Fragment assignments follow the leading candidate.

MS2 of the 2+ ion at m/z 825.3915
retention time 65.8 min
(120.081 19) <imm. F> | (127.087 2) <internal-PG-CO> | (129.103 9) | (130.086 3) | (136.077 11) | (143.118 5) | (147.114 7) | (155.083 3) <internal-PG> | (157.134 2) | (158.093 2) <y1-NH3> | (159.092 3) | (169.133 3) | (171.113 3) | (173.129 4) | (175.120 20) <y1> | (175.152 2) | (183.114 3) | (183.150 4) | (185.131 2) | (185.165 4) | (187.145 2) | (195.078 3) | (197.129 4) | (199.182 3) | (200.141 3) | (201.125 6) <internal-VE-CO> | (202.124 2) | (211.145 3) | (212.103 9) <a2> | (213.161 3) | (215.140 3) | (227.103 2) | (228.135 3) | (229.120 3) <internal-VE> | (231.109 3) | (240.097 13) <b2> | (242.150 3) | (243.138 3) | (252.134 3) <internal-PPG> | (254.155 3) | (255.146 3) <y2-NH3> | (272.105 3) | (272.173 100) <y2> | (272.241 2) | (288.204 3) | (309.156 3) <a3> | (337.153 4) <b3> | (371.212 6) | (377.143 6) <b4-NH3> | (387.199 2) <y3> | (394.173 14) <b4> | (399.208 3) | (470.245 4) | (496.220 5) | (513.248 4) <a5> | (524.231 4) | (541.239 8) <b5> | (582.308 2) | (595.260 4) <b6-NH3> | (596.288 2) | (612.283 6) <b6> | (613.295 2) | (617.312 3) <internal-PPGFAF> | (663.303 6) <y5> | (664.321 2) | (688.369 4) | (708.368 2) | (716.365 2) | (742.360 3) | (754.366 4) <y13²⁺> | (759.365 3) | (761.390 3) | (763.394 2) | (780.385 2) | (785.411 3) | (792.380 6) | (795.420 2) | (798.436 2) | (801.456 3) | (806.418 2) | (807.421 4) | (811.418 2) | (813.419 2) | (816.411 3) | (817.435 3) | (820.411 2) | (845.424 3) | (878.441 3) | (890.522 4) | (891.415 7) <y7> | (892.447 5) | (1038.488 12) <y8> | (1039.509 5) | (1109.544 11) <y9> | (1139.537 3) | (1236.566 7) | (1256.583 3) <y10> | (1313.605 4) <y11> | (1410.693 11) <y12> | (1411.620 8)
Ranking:
1. [Formyl]-NPPGFAFVEFEDPR - 90%
Molecular formula: C77H104N18O23 | Calculated monoisotopic mass: 1648.7522 Da | Explained intensity: 55% | Bonds covered: 11 of 13 | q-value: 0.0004 | Order not fixed by the main ion series: V8-E9, F10-E11

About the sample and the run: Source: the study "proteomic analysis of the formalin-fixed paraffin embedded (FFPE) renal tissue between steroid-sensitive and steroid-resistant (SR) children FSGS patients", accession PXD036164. Sample from Homo sapiens. Sample conditions: material: kidney biopsy, formalin-fixed paraffin-embedded; clinical group: focal segmental glomerulosclerosis (children). The digest was prepared with trypsin. Spectra were recorded on Q Exactive HF using HCD fragmentation.